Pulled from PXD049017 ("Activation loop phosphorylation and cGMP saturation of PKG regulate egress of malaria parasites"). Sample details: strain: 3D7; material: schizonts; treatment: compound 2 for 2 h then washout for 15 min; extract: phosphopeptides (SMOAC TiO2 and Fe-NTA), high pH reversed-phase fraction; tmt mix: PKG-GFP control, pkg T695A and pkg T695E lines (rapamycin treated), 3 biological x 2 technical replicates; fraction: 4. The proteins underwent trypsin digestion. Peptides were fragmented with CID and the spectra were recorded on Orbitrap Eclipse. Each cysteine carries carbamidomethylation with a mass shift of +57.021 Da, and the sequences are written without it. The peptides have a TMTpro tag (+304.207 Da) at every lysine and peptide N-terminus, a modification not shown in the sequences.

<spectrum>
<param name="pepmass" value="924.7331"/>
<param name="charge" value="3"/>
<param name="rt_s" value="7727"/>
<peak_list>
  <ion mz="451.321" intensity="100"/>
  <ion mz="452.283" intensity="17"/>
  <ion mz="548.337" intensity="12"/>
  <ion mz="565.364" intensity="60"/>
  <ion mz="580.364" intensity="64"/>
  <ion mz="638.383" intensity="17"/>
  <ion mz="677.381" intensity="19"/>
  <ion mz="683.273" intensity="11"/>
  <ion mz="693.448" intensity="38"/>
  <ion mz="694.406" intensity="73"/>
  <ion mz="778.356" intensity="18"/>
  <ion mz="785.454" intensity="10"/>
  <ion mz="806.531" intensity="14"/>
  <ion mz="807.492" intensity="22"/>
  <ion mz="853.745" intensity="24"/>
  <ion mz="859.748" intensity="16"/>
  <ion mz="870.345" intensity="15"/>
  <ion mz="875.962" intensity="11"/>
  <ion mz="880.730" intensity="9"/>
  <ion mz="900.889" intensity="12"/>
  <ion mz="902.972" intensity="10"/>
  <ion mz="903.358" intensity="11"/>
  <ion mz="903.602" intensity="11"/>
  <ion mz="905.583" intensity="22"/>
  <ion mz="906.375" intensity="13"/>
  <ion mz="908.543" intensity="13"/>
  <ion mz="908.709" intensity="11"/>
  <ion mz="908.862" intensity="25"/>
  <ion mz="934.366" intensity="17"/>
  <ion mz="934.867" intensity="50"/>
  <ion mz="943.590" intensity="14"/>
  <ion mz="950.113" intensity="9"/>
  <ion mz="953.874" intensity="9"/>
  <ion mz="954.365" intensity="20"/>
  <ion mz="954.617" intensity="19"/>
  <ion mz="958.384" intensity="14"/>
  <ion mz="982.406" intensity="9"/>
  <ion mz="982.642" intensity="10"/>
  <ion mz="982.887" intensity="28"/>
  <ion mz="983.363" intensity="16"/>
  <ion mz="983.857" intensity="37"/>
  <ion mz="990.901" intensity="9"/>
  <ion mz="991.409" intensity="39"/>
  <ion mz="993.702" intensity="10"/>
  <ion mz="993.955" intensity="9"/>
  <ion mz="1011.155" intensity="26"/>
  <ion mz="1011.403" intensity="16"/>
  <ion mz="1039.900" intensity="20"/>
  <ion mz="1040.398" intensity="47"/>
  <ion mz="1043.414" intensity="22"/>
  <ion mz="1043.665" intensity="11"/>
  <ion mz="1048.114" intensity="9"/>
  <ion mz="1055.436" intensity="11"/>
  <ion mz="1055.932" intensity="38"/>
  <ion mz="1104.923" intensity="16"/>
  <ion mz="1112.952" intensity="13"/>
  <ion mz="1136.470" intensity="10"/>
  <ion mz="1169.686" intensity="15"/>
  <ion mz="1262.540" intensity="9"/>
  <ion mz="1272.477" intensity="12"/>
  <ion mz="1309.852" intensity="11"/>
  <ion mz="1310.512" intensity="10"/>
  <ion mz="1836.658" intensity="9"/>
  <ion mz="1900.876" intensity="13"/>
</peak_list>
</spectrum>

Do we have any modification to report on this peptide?
Yes, it is modified: phosphorylation on S6 and phosphorylation on S10.

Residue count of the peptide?
Peptide length = 17 residues.

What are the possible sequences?
1. FSVFDS(ph)DDNS(ph)EEEIENK (secure, 99%)

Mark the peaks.
y1 at 451.321 | y3 at 694.406 | y2 at 565.364 | y4 at 807.492 | y3-NH3 at 677.381 | b3 at 638.383 | b1 at 452.283 | y2-NH3 at 548.337 | b4 at 785.454 | b12 at 1836.658